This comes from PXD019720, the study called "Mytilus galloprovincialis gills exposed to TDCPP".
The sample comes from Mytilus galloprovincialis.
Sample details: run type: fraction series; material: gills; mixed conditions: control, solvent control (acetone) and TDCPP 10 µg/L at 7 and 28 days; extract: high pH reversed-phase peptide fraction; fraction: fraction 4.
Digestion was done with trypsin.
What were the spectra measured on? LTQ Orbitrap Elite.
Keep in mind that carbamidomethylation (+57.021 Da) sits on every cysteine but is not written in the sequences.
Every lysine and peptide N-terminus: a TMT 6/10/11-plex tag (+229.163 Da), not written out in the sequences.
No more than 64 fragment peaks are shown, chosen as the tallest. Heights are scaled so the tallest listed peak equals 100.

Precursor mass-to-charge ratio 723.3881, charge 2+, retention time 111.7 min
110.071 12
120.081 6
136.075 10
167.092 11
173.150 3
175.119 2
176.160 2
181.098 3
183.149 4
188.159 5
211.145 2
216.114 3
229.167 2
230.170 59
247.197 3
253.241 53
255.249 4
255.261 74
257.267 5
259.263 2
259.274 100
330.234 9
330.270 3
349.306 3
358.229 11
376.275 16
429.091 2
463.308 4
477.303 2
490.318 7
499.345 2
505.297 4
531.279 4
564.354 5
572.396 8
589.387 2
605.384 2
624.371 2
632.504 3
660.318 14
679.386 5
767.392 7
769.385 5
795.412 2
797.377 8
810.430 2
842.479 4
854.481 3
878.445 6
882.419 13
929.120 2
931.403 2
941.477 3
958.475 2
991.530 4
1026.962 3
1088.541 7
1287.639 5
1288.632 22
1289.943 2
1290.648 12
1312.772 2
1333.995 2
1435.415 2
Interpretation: QFFDDTSK (secure, 99%)
Theoretical neutral mass: 1444.7604 Da
Explained intensity: 26%
Bonds covered: 6 of 7
Neutral mass: 1444.762 Da
Interpreted peaks: {"intact tag": 230.17, "y1": 376.28, "b5": 882.42, "b1": 358.23, "a1": 330.23, "y7": 1088.54, "b4": 767.39, "immonium F": 120.08, "y3": 564.35, "y4": 679.39, "y2": 463.31, "b2": 505.30, "y6": 941.48, "a2": 477.30, "a3": 624.37}